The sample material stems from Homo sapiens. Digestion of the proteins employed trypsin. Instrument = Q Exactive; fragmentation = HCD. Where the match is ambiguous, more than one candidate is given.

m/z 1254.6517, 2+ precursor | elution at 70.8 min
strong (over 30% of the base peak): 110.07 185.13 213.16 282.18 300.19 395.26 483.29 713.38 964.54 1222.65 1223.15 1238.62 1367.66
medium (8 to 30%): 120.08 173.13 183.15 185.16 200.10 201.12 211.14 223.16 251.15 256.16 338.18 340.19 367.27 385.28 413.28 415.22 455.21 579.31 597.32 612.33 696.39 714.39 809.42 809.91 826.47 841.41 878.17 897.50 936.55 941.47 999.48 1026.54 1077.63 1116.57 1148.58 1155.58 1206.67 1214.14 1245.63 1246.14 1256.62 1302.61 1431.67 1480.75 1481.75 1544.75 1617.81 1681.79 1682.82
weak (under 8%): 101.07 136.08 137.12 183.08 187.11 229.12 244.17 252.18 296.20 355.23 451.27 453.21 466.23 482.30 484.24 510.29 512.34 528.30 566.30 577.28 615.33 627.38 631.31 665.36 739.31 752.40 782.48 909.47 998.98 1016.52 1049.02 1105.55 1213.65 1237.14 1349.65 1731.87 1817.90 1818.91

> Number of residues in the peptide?
Length: 22 residues.

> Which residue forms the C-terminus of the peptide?
Arginine [R].

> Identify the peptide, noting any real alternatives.
LVSIVDSLHLEM[Oxidation]EEALTEQVAR[Label:13C(6)15N(4)] [99%]

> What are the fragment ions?
185.13 is y1; 256.16 is y2; 355.23 is y3; 483.29 is y4; 612.33 is y5; 713.38 is y6; 826.47 is y7; 897.50 is y8; 1026.54 is y9; 1155.58 is y10; 1302.61 is y11; 1431.67 is y12; 1544.75 is y13; 1681.79 is y14; 841.41 is y14²⁺; 941.47 is y16²⁺; 998.98 is y17²⁺; 1148.58 is y20²⁺; 213.16 is b2; 300.19 is b3; 413.28 is b4; 512.34 is b5; 627.38 is b6; 714.39 is b7; 964.54 is b9; 1077.63 is b10; 1206.67 is b11; 1682.82 is b15; 1238.62 is y11-CH4SO; 1367.66 is y12-CH4SO; 1480.75 is y13-CH4SO; 1617.81 is y14-CH4SO; 909.47 is y16-CH4SO²⁺; 1116.57 is y20-CH4SO²⁺; 282.18 is b3-H2O; 395.26 is b4-H2O; 696.39 is b7-H2O; 185.16 is a2; 385.28 is a4; 936.55 is a9; 1222.65 is parent-CH4SO²⁺; 1245.63 is parent-H2O²⁺; 1246.14 is parent-NH3²⁺; 173.13 is internal-SI-CO; 187.11 is internal-VS; 201.12 is internal-SI; 223.16 is internal-LH-CO; 251.15 is internal-LH; 338.18 is internal-SLH; 415.22 is internal-SIVD; 453.21 is internal-DSLH; 101.07 is immonium Q; 110.07 is immonium H; 1223.15 is parent-CH4SO²⁺ M+1; 1481.75 is y13-CH4SO M+1

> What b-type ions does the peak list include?
b2, b3, b4, b5, b6, b7, b9, b10, b11 and b15.

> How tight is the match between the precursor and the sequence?
The error is +2.9 ppm, given a calculated m/z of 1254.6481.

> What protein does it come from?
Myb-binding protein 1A (MYBBP1A, Q9BQG0), residues 456 to 477.

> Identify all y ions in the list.
y1, y2, y3, y4, y5, y6, y7, y8, y9, y10, y11, y12, y13, y14, y16, y17 and y20.